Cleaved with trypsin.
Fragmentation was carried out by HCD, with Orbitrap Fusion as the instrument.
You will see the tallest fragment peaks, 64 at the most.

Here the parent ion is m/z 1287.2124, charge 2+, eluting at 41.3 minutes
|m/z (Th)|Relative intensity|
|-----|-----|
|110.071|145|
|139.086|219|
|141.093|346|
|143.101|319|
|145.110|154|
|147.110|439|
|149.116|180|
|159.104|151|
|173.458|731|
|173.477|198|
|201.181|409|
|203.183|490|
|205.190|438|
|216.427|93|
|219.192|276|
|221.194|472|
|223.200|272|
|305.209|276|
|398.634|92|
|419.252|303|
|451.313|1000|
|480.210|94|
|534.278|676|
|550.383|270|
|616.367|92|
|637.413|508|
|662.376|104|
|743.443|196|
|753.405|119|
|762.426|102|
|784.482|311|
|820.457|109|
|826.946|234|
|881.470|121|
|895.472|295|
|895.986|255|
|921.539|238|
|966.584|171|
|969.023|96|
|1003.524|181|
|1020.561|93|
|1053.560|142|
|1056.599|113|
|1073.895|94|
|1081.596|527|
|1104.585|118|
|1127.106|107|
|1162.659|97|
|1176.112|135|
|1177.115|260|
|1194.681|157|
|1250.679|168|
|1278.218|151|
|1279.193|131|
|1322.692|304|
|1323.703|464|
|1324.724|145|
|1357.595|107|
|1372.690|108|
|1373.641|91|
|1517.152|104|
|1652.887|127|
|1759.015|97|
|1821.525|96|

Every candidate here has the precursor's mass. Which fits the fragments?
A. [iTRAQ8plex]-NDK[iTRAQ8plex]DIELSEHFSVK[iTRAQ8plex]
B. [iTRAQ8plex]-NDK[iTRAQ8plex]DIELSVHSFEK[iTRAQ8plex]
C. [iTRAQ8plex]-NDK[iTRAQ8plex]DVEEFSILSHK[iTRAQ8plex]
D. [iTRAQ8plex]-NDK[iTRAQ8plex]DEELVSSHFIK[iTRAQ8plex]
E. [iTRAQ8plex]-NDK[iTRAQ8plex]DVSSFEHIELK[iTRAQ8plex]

[iTRAQ8plex]-NDK[iTRAQ8plex]DIELSEHFSVK[iTRAQ8plex] (A).

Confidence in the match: 0.99
Fragment matches: imm. H 110.071; cleaved tag 305.209; b1 419.252; y1 451.313; b2 534.278; y2 550.383; y3 637.413; b8++ 762.426; y4 784.482; b9++ 826.946; b10++ 895.472; y5 921.539; b3 966.584; b11++ 969.023; b12-H2O++ 1003.524; y12++ 1020.561; b13-NH3++ 1053.560; b4 1081.596; b5 1194.681; y8 1250.679; precursor-H2O++ 1278.218; b9 1652.887